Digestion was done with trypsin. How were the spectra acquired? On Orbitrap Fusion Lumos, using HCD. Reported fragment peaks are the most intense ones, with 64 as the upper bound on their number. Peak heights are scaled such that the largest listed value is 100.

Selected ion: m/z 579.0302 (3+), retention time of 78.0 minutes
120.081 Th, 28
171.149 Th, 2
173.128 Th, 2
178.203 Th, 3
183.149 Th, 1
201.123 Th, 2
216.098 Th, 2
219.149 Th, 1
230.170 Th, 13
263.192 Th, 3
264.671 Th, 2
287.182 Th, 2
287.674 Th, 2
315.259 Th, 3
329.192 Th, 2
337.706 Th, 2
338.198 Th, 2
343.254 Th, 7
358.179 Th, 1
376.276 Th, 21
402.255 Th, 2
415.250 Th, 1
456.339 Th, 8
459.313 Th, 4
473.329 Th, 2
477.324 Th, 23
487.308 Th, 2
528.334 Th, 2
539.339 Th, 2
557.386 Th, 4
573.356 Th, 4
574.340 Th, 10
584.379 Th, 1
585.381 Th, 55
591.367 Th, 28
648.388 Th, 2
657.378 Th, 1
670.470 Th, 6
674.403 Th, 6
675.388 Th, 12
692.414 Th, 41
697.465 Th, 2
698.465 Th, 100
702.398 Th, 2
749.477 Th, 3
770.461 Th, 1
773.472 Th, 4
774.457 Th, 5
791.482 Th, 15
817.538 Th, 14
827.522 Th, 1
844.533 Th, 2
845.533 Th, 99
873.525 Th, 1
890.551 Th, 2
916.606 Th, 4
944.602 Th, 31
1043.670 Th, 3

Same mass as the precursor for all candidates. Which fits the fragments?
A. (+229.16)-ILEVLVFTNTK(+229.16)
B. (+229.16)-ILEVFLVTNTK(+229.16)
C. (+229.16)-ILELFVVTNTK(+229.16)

It's C: (+229.16)-ILELFVVTNTK(+229.16).

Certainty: 99%
Explained peaks:
120.081,imm(F)
173.128,int. VT-CO
201.123,int. VT
216.098,int. TN
230.170,cleaved tag
287.182,y3-H2O++
287.674,y3-NH3++
315.259,a1
337.706,y4-H2O++
338.198,y4-NH3++
343.254,b1
376.276,y1
456.339,b2
459.313,y2-H2O
477.324,y2
557.386,a3
573.356,p-NH3+++
574.340,y3-NH3
585.381,b3
591.367,y3
670.470,a4
674.403,y4-H2O
675.388,y4-NH3
692.414,y4
698.465,b4
773.472,y5-H2O
774.457,y5-NH3
791.482,y5
817.538,a5
827.522,b5-H2O
845.533,b5
873.525,y6-NH3
890.551,y6
916.606,a6
944.602,b6
1043.670,b7